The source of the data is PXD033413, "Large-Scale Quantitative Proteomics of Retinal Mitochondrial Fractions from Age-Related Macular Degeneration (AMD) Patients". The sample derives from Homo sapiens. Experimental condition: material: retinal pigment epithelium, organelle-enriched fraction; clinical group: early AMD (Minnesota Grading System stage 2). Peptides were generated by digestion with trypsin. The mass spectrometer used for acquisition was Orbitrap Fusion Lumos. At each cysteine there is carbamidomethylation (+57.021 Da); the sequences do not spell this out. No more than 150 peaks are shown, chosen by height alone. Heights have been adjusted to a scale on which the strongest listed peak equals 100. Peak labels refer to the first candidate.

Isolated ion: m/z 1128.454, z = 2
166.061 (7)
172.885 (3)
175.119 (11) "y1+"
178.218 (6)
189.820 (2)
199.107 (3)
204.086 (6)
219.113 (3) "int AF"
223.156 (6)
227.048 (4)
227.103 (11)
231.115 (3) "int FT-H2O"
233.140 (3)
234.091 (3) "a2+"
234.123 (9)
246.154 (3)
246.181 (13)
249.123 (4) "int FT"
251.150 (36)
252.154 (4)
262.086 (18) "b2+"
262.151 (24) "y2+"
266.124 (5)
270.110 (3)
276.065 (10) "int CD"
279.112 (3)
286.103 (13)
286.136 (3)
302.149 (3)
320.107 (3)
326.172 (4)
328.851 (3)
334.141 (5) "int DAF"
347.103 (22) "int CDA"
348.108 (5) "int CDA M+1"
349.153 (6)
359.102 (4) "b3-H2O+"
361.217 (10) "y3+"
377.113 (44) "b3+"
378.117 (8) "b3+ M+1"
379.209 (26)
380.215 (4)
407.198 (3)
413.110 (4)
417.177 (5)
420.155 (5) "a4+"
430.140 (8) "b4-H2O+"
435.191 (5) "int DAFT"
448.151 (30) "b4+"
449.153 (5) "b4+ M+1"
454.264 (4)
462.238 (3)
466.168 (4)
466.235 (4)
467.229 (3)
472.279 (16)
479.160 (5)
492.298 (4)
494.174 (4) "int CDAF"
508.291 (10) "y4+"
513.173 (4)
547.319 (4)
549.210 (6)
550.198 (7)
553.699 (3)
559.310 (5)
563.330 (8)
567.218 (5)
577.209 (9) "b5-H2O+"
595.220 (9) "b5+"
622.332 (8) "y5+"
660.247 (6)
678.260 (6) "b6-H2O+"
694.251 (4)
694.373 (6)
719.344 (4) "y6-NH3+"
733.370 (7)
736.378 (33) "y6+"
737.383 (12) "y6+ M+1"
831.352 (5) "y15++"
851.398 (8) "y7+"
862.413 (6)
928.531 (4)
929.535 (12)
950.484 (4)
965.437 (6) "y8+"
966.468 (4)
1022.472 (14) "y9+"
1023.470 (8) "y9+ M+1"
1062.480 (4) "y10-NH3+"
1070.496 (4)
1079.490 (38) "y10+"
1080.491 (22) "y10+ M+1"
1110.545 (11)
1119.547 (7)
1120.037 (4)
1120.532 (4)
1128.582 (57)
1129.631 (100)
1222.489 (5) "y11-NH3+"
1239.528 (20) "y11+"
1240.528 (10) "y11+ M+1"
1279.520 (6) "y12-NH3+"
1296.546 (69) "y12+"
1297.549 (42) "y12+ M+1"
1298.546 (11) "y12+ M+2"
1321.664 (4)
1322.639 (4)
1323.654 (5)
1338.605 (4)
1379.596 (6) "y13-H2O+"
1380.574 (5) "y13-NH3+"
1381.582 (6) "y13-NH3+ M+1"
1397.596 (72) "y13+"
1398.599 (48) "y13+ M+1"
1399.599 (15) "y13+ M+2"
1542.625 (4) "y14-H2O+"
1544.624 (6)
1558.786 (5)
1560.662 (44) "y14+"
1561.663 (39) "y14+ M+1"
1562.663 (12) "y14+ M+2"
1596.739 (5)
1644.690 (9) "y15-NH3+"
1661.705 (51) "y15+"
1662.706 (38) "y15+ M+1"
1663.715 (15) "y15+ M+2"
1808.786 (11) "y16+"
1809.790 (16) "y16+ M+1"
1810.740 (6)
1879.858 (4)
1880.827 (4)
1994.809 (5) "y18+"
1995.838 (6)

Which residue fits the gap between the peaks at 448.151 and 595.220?
For a gap of 147.069, the match is phenylalanine (F), with residue mass 147.068.

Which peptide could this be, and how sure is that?
TCDAFTYTGCGGNDNNFVSR
P(correct): 99%
Could also be: nothing close

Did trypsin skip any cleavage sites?
No missed sites.

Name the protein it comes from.
Tissue factor pathway inhibitor 2 (TFPI2, P48307), residues 182 to 201.

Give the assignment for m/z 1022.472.
m/z 1022.472 is due to y9+, that is, the last 9 residues (GNDNNFVSR), charge 1+.

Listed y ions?
y1, y2, y3, y4, y5, y6, y7, y8, y9, y10, y11, y12, y13, y14, y15, y16 and y18.